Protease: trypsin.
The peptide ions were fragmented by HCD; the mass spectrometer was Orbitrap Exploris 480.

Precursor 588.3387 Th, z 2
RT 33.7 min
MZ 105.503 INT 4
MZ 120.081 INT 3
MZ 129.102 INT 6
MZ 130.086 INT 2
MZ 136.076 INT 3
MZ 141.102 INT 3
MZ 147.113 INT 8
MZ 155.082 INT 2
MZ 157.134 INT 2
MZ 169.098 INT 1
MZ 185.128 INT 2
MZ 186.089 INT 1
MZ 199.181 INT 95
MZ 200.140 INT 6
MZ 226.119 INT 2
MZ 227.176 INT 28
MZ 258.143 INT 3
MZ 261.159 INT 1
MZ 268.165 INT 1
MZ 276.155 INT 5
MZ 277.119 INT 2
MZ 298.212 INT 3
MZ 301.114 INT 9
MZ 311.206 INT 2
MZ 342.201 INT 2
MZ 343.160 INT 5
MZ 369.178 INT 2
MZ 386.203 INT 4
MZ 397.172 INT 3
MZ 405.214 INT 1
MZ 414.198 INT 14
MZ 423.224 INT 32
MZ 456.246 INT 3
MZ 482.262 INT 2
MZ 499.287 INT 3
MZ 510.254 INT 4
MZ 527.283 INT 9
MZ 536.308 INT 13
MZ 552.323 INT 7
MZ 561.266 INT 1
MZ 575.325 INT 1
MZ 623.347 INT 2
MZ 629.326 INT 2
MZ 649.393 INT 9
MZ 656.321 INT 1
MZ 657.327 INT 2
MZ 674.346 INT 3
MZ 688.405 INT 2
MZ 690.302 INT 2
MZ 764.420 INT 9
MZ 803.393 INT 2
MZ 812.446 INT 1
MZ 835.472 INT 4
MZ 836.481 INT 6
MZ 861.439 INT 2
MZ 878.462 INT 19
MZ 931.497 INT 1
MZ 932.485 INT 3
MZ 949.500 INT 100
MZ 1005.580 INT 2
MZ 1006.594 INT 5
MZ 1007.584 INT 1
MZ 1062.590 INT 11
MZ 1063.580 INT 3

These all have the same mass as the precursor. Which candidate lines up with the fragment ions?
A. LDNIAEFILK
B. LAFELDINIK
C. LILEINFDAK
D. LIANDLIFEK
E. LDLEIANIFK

D fits best. b and y ions with a match: 8 for A, 3 for B, 4 for C, 12 for D and 3 for E.

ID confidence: 0.99
Peak annotations:
- 147.11: y1 +K
- 276.16: y2 +E
- 423.22: y3 +F
- 536.31: y4 +I
- 649.39: y5 +L
- 764.42: y6 +D
- 878.46: y7 +N
- 949.50: y8 +A
- 1062.59: y9 +I
- 227.18: b2 +LI
- 298.21: b3 +A
- 527.28: b5 +ND
- 129.10: y1-18
- 130.09: y1-17
- 258.14: y2-18
- 405.21: y3-18
- 861.44: y7-17
- 931.50: y8-18
- 510.25: b5-17
- 199.18: a2
- 499.29: a5
- 157.13: IA-28 internal
- 185.13: IA internal
- 186.09: AN internal
- 261.16: IF internal
- 277.12: FE internal
- 301.11: AND internal
- 342.20: DLI internal
- 343.16: NDL internal
- 414.20: IAND internal
- 456.25: NDLI internal
- 120.08: immonium F